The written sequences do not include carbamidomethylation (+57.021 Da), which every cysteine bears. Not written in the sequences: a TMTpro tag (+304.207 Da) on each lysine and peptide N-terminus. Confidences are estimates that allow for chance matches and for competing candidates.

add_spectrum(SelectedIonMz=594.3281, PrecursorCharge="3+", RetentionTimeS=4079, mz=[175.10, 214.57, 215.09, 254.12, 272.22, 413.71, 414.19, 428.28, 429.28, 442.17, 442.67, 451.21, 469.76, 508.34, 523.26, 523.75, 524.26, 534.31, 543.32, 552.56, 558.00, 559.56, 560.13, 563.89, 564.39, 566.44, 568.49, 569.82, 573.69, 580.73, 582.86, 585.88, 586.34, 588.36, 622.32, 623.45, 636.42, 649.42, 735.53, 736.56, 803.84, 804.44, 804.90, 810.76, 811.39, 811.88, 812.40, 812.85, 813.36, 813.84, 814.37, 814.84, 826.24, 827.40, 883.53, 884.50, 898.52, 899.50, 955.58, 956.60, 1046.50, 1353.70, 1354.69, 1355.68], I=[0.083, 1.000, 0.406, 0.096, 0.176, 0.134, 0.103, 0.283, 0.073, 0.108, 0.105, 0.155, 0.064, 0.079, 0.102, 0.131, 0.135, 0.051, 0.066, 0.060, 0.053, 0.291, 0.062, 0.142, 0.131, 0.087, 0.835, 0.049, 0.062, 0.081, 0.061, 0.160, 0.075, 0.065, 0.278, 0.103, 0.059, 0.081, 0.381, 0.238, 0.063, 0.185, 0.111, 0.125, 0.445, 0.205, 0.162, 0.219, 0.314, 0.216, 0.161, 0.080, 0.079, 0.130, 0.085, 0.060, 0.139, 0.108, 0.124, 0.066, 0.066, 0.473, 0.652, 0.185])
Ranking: {"AFVIYGPGEDPRR": "99%"}
Mods: only the fixed ones
Molecular formula: C75[13C]7H126N20[15N]2O22
Monoisotopic mass: 1779.9593 Da
Mass error: +1.8 ppm
Explained intensity: 39%
Bond coverage: 8 of 12
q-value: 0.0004
Source protein: UDP-glucose 4-epimerase (KY5_0698, A0A291Q2K6)
Species: Streptomyces formicae
Observed mass: 1779.962 Da
Identified fragments: 214.57: y3²⁺; 1353.70: b10; 735.53: b4; 428.28: y3; 622.32: b3; 736.56: b4 M+1; 272.22: y4²⁺; 898.52: b5; 413.71: y7²⁺; 523.75: y9²⁺; 955.58: b6; 442.17: y8²⁺; 623.45: b3 M+1; 523.26: b2; 883.53: y8; 175.10: y1; 580.73: y10²⁺; 429.28: y3 M+1; 543.32: y4; 956.60: b6 M+1; 1046.50: y9; 588.36: prec-H2O³⁺; 803.84: b12²⁺; 884.50: y8 M+1

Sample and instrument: Sample species: Streptomyces formicae. Conditions of this sample: material: whole-cell biomass; medium: SFM agar; time: 5 days growth. Enzyme used for proteolysis: trypsin. Fragmentation: CID; instrument: Orbitrap Eclipse. Low-resolution MS/MS; allow 0.5 m/z on fragment masses.